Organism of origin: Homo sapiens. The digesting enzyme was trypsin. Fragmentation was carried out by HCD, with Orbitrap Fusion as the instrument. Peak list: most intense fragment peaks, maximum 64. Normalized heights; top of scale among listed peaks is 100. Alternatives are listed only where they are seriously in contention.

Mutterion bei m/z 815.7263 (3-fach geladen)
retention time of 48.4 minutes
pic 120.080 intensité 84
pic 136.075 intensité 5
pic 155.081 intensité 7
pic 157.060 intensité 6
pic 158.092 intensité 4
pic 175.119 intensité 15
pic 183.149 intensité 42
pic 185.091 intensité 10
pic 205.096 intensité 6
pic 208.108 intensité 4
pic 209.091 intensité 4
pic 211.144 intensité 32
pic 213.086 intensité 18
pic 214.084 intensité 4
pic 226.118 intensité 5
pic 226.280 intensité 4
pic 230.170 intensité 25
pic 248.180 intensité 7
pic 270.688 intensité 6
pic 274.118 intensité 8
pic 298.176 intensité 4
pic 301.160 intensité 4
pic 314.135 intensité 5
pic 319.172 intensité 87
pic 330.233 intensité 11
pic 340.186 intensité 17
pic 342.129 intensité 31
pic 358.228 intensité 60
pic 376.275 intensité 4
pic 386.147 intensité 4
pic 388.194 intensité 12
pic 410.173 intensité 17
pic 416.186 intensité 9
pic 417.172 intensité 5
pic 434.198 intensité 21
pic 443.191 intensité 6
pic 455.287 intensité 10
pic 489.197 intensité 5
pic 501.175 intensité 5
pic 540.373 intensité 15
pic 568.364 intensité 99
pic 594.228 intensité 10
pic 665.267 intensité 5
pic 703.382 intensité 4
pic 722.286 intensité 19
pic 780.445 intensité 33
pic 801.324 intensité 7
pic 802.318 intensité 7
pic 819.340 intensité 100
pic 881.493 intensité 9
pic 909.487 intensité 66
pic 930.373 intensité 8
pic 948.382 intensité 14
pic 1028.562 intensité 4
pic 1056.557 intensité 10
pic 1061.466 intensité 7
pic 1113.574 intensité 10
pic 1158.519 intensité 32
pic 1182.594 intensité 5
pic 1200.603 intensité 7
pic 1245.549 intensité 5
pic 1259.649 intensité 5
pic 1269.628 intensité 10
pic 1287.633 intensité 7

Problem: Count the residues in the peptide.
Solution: Residues: 21.

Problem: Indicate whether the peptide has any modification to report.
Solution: Yes, list a TMT 6/10/11-plex tag on the N-terminus, carbamidomethylation on C17 and deamidation on N18.

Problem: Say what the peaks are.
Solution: y8 (819.340) | b3 (568.364) | y3 (319.172) | imm(F) (120.080) | b6 (909.487) | b1 (358.228) | internal-PL-CO (183.149) | b5 (780.445) | internal-PL (211.144) | y11 (1158.519) | internal-PDE (342.129) | intact tag (230.170) | y4 (434.198) | y7 (722.286) | internal-PD (213.086) | internal-PLE (340.186) | y8++ (410.173) | a3 (540.373) | y1 (175.119) | y9 (948.382) | a1 (330.233) | y5 (594.228) | b7 (1056.557) | b8 (1113.574) | b10-H2O (1269.628) | internal-SP (185.091) | y4-H2O (416.186) | a6 (881.493) | y9-H2O (930.373) | y8-NH3 (802.318) | internal-PG (155.081) | y10 (1061.466) | y8-H2O (801.324) | b9 (1200.603) | b10 (1287.633) | internal-FG (205.096) | internal-PGAC[+57.0215]N[+0.9840] (501.175) | internal-PGA (226.118) | y6 (665.267) | b9-H2O (1182.594) | a10 (1259.649) | y12 (1245.549) | y4-NH3 (417.172) | internal-PDEF (489.197) | y1-NH3 (158.092) | internal-PGAC[+57.0215] (386.147) | a7 (1028.562) | internal-SPL (298.176) | y4-NH3++ (209.091) | y3-H2O (301.160)

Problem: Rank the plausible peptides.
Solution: {"[+229.1629]-QPLPDEFGSSPLEPGAC[+57.0215]N[+0.9840]GSR": 0.99}